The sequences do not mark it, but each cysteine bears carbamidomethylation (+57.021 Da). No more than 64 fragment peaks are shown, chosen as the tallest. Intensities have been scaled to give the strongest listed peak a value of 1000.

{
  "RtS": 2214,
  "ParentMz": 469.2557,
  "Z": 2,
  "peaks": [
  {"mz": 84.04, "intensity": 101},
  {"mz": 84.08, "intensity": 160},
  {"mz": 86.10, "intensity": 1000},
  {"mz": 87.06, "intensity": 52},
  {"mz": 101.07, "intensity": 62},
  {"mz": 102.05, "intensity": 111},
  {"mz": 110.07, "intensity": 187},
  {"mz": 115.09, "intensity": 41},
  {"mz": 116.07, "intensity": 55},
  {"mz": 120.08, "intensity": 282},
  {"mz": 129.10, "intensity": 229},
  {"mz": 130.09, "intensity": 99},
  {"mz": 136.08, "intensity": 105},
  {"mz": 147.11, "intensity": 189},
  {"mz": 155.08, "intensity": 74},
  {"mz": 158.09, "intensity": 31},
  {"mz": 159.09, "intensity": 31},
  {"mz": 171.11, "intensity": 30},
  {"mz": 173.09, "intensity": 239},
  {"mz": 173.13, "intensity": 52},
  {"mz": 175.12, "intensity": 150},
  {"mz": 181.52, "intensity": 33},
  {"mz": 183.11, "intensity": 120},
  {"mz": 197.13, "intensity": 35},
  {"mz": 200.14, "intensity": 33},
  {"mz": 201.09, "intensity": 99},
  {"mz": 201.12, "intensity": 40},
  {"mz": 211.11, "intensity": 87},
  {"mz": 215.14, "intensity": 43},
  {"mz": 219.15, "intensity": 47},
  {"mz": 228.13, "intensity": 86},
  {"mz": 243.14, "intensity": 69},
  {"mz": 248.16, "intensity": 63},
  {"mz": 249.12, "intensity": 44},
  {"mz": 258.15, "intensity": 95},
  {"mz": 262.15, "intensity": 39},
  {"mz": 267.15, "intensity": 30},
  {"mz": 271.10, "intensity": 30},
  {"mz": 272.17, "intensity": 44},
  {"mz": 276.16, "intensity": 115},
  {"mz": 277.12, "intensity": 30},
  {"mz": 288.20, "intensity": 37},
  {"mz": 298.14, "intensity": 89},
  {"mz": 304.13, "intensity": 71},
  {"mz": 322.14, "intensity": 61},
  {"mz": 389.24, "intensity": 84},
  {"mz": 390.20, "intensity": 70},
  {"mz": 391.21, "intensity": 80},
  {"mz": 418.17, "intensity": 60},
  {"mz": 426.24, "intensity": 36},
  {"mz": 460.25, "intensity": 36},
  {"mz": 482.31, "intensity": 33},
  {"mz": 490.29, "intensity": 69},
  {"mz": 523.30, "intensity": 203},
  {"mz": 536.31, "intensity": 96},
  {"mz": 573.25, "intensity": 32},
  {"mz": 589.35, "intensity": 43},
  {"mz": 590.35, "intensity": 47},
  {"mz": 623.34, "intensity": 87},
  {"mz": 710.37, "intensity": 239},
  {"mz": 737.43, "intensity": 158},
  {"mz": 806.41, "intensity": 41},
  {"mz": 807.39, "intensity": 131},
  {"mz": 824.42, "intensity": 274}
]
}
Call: LNSSFLEK
P(correct): 99%
Chemical formula: C42H68N10O14
Precursor mass error: +5.5 ppm
Bond coverage: 7 of 7
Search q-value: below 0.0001
Taxon: Toxoplasma gondii
Measured neutral mass: 936.497 Da
Order not fixed by the main ion series: none
Fragment ions: 84.04 is E-H2O immonium, 84.08 is K-NH3 immonium, 86.10 is L/I immonium, 87.06 is N immonium, 102.05 is E immonium, 120.08 is F immonium, 129.10 is y1-H2O, 130.09 is y1-NH3, 147.11 is y1, 200.14 is a2, 211.11 is b2-NH3, 215.14 is LE-CO internal, 228.13 is b2, 243.14 is LE internal, 258.15 is y2-H2O, 276.16 is y2, 298.14 is b3-NH3, 304.13 is SSF-H2O internal, 322.14 is SSF internal, 389.24 is y3, 390.20 is FLE internal, 460.25 is prec-H2O²⁺, 536.31 is y4, 623.34 is y5, 710.37 is y6, 806.41 is y7-H2O, 807.39 is y7-NH3, 824.42 is y7

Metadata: This sample is of Toxoplasma gondii ME49 origin. Recorded for this sample: strain: ME49; extract: in-gel tryptic digest. Digestion protease: trypsin. Tandem mass spectra were obtained on Orbitrap Eclipse.